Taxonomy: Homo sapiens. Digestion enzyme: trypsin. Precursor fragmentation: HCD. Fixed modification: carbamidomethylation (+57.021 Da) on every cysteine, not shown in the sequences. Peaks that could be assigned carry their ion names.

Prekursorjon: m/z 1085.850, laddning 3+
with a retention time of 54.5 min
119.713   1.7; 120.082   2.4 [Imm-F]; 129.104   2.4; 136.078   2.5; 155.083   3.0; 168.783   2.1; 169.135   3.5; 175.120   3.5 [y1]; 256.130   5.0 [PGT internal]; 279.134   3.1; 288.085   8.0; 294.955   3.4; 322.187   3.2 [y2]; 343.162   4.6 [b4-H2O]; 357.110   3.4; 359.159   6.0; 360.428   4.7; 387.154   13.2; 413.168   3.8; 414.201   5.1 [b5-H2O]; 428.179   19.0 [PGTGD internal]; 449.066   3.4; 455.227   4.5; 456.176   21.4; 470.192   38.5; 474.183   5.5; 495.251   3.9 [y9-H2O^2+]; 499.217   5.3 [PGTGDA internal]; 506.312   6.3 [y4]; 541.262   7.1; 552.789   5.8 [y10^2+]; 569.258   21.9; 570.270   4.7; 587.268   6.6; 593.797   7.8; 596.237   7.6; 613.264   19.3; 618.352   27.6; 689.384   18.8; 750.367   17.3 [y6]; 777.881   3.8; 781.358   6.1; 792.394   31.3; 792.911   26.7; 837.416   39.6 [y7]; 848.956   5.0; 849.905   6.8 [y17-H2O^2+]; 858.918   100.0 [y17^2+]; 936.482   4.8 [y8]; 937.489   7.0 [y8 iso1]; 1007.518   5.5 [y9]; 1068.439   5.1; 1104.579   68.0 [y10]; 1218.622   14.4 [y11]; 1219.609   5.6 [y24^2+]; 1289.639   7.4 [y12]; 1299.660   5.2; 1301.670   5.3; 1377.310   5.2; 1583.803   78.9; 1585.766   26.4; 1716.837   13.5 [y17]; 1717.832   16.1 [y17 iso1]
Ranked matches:
* SSSVAVGNDFGFSSPVPGTGDANPAVSEDALFR via the M+1 peak, highly likely
Elemental formula: C141H212N38O51
Monoisotopic mass: 3253.5164 Da
Explained intensity: 45%
Cleavages seen: 12 of 32
Measured neutral mass: 3254.528 Da (M+1 peak)